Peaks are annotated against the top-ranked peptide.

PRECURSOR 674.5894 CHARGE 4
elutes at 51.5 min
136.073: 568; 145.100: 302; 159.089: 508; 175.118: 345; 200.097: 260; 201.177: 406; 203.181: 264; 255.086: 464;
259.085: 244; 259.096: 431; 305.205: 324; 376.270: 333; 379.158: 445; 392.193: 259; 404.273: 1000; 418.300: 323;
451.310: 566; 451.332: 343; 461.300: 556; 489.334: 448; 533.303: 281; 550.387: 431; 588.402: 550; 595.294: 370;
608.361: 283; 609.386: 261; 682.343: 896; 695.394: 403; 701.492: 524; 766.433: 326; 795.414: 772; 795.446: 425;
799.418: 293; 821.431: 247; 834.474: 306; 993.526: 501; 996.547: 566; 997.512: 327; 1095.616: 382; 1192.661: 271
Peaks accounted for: 136.073 [immonium Y], 159.089 [immonium W], 175.118 [y1], 379.158 [int(FSGS)], 392.193 [y3-NH3], 404.273 [b1], 461.300 [b2], 595.294 [y4], 608.361 [b3], 682.343 [y5], 695.394 [b4], 795.414 [y6], 821.431 [b6-H2O], 997.512 [b8]
Potential peptides:
- [iTRAQ8plex]-VGFSGSTGQYAQANDILSWSFR (prob. 90%)
Bonds covered: 9 of 21
Precursor neutral mass: 2694.328 Da
Residues the ladder does not order: G5-G8, Q9-I16, W19-F21

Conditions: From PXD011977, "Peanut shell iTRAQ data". Sample: Arachis hypogaea. Experimental condition: run type: fraction series; material: shell; extract: high-pH reversed-phase peptide fraction; itraq channels: mixed treatment conditions. The digesting enzyme was trypsin. For these measurements the instrument was TripleTOF 5600.